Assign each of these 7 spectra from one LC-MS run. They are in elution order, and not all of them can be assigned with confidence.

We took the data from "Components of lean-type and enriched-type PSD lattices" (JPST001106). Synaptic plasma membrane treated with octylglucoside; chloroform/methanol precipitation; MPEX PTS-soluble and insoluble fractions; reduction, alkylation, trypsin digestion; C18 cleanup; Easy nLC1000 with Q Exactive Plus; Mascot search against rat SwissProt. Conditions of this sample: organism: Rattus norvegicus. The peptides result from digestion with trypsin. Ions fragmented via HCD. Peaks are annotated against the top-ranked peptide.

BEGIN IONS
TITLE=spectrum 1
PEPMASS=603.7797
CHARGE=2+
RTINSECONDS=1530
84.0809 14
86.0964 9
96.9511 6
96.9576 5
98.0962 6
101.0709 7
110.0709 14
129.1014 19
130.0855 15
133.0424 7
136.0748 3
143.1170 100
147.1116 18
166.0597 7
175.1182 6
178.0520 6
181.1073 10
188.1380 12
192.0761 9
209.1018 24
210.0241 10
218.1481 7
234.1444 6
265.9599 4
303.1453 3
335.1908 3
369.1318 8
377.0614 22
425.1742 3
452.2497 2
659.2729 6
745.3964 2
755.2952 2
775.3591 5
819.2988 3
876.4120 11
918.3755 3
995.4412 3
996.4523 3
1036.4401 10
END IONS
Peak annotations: 147.1116 is y1 +K | 218.1481 is y2 +A | 452.2497 is y4 +YA | 775.3591 is y7 +GHE | 876.4120 is y8 +T | 1036.4401 is y9 +C(cam) | 755.2952 is b6 | 918.3755 is b7 +Y | 129.1014 is y1-H2O | 130.0855 is y1-NH3 | 143.1170 is a1 | 303.1453 is a2 | 425.1742 is internal TGHE | 84.0809 is immonium K-NH3 | 86.0964 is immonium L/I | 110.0709 is immonium H | 133.0424 is immonium C(cam) | 136.0748 is immonium Y
Ranking:
#1 (cam)-LC(cam)TGHEYAAK (highly likely)

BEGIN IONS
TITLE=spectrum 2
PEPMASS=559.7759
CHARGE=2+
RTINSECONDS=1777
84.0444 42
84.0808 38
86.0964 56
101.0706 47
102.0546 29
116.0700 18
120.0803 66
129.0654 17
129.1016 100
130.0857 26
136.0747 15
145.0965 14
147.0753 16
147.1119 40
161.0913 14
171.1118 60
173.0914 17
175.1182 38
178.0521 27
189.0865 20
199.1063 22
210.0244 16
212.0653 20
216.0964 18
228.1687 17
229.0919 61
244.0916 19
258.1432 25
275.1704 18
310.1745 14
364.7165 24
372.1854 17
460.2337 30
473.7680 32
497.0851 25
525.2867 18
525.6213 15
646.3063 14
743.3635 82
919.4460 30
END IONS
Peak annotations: 147.1119 is y1 +K | 275.1704 is y2 +Q | 919.4460 is y8 | 460.2337 is y8++ | 199.1063 is b2 +TP | 129.1016 is y1-H2O | 130.0857 is y1-NH3 | 258.1432 is y2-NH3 | 372.1854 is y3-H2O | 171.1118 is a2 | 84.0444 is immonium Q-NH3 | 84.0808 is immonium K-NH3 | 101.0706 is immonium Q
Ranking:
#1 TPPMVTTDQK picked at isotope +1 (about even)

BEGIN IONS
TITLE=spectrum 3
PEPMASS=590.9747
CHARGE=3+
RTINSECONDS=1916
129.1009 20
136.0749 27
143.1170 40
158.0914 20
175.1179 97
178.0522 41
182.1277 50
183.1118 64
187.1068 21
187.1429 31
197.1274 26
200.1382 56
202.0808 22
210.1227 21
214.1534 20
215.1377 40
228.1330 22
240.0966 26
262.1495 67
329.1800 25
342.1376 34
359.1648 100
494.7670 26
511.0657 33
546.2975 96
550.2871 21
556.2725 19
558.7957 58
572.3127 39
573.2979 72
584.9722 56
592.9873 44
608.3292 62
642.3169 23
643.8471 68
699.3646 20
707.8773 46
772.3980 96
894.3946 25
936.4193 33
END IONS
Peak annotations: 175.1179 is y1 +R | 494.7670 is y9++ | 558.7957 is y10++ +Q | 608.3292 is y11++ +V | 643.8471 is y12++ +A | 707.8773 is y13++ +Q | 772.3980 is y14++ +E | 228.1330 is b2 +QV | 556.2725 is b5 +EQA | 158.0914 is y1-NH3 | 550.2871 is y10-NH3++ | 699.3646 is y13-NH3++ | 210.1227 is b2-H2O | 200.1382 is a2 | 329.1800 is a3 | 584.9722 is p-H2O+++ | 136.0749 is immonium Y
Ranking:
#1 QVEQAVQTAPYR(me)GGPR (less likely)

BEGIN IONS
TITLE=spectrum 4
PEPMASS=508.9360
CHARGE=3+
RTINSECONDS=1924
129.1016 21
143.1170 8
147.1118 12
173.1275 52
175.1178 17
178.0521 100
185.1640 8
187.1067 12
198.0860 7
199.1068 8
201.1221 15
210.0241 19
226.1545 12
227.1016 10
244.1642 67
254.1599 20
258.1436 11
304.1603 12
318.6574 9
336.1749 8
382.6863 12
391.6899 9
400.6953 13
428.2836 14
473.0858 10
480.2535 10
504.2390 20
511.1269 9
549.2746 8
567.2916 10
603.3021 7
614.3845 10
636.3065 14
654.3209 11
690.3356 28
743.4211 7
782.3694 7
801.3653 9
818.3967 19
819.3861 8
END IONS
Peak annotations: 147.1118 is y1 +K | 244.1642 is y2 +P | 428.2836 is y4 +AL | 614.3845 is y6 +SV | 743.4211 is y7 +E | 254.1599 is b2 +PR | 480.2535 is b4 +PE | 567.2916 is b5 +S | 654.3209 is b6 +S | 782.3694 is b7 +Q | 391.6899 is b7++ | 129.1016 is y1-H2O | 226.1545 is y2-H2O | 549.2746 is b5-H2O | 636.3065 is b6-H2O | 318.6574 is b6-H2O++ | 382.6863 is b7-H2O++ | 258.1436 is internal SVA
Ranking:
#1 PRPESSQESVALPK (almost certain)

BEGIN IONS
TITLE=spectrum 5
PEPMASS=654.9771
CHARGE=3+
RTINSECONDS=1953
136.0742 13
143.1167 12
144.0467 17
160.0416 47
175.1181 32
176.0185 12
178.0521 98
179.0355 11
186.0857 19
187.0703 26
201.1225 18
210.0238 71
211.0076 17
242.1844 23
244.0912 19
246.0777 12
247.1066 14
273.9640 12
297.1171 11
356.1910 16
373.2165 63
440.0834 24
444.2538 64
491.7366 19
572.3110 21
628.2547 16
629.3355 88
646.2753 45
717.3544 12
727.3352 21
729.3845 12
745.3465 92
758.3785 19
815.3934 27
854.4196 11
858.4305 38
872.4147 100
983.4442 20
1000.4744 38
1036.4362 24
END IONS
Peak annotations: 175.1181 is y1 +R | 373.2165 is y3 +PT | 444.2538 is y4 +A | 572.3110 is y5 +Q | 629.3355 is y6 +G | 758.3785 is y7 +E | 815.3934 is y8 +G | 872.4147 is y9 +G | 1000.4744 is y10 +Q | 187.0703 is b1 +(cam)-E | 356.1910 is y3-NH3 | 983.4442 is y10-NH3 | 491.7366 is y10-H2O++ | 186.0857 is internal QG | 244.0912 is internal GGE | 136.0742 is immonium Y
Ranking:
#1 (cam)-EVYMGNVIQGGEGQAPTR (highly likely)

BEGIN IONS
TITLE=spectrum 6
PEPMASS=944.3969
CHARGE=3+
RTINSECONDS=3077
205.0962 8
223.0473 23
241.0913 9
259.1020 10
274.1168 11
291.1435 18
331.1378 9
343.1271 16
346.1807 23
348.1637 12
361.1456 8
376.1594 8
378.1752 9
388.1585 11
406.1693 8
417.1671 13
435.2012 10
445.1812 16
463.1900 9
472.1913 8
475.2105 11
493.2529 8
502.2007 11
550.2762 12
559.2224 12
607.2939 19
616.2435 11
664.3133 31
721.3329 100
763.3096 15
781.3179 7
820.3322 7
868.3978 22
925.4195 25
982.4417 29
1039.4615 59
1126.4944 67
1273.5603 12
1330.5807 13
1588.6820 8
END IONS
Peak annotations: none
Ranking: no confident match

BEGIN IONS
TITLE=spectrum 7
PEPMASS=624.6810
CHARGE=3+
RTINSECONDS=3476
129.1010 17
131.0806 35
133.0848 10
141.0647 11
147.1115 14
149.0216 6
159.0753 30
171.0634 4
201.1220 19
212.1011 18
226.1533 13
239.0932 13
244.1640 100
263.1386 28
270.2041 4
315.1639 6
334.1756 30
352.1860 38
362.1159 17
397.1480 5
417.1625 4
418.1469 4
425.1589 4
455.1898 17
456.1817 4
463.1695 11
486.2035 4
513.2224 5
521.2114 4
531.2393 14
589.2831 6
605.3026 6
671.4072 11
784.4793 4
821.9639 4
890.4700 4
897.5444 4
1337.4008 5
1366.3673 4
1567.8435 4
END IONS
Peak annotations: 147.1115 is y1 +K | 244.1640 is y2 +P | 671.4072 is y6 | 784.4793 is y7 +L | 821.9639 is y15++ | 159.0753 is b2 +AS | 129.1010 is y1-H2O | 226.1533 is y2-H2O | 141.0647 is b2-H2O | 212.1011 is b3-H2O | 131.0806 is a2 | 201.1220 is internal LS | 315.1639 is internal LSN
Ranking:
#1 ASASSTNLKDILSNLIPK (highly likely)